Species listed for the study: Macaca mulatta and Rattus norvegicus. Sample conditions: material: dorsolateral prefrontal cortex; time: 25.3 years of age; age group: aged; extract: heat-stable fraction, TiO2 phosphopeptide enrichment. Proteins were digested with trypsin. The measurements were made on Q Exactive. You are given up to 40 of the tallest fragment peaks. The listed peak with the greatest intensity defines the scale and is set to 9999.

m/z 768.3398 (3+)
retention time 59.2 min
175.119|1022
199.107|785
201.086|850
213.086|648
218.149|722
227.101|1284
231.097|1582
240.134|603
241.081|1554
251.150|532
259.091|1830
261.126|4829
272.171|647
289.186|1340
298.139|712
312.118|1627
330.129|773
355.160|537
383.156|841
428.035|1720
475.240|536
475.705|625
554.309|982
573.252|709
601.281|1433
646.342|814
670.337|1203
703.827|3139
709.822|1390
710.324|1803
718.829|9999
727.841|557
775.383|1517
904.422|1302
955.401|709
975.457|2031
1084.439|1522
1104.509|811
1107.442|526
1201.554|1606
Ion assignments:
218.149  y2
231.097  a2
241.081  b2-H2O
259.091  b2
289.186  y3
298.139  int(PEA)
312.118  b3-H2O
330.129  b3
383.156  b4-H2O
601.281  y11^2+
646.342  y6
775.383  y7
904.422  y8
955.401  b9-H2O
975.457  y9
1084.439  b10-H2O
1104.509  y10
1201.554  y11
Likeliest peptide: EEAAEEKGEEPEAEEEEVAAK (99%)
Modifications: none | Molecular formula: C94H147N23O44 | Calculated monoisotopic mass: 2301.9972 Da | Error: +0.1 ppm | Intensity explained: 39% | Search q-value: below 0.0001 | Observed mass: 2301.998 Da